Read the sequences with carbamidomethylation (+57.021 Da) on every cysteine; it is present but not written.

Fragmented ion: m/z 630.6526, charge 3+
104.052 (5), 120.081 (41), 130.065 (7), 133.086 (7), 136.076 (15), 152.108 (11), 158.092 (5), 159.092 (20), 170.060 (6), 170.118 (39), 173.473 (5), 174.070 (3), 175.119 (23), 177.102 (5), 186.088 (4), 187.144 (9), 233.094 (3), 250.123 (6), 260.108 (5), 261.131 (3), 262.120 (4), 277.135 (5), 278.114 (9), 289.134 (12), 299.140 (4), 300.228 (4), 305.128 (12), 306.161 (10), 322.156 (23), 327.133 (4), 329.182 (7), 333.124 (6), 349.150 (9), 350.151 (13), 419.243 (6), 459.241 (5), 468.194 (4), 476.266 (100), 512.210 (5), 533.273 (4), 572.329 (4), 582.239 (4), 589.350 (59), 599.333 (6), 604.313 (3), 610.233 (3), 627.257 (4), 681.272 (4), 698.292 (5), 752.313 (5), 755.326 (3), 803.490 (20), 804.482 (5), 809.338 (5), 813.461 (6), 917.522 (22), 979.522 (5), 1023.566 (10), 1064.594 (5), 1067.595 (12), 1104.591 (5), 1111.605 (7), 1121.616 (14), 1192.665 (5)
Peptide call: WYYNAAGFNK[+86.0368]LGLMR, probability 90%
Molecular formula: C89H128N22O22S; Calculated mass: 1888.9294 Da; Matched intensity: 68%; Observed mass: 1888.936 Da
Annotated peaks:
104.052 → imm(M)
120.081 → imm(F)
136.076 → imm(Y)
158.092 → y1-NH3
159.092 → imm(W)
175.119 → y1
186.088 → NA internal
262.120 → FN internal
278.114 → YN internal
289.134 → y2-NH3
299.140 → YY-CO internal
306.161 → y2
322.156 → a2
327.133 → YY internal
329.182 → NK[+86.0368] internal
349.150 → YNA internal
350.151 → b2
419.243 → y3
459.241 → y4-NH3
476.266 → y4
533.273 → GFNK[+86.0368] internal
572.329 → y5-NH3
589.350 → y5
610.233 → b4-NH3
627.257 → b4
681.272 → b5-NH3
698.292 → b5
803.490 → y6
917.522 → y7
1064.594 → y8
1104.591 → y9-NH3
1121.616 → y9

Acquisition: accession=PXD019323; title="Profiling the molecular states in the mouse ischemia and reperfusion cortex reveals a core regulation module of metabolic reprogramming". Taxonomy: Mus musculus. The peptides result from digestion with trypsin. For these measurements the instrument was Q Exactive Plus and fragmentation was done by HCD.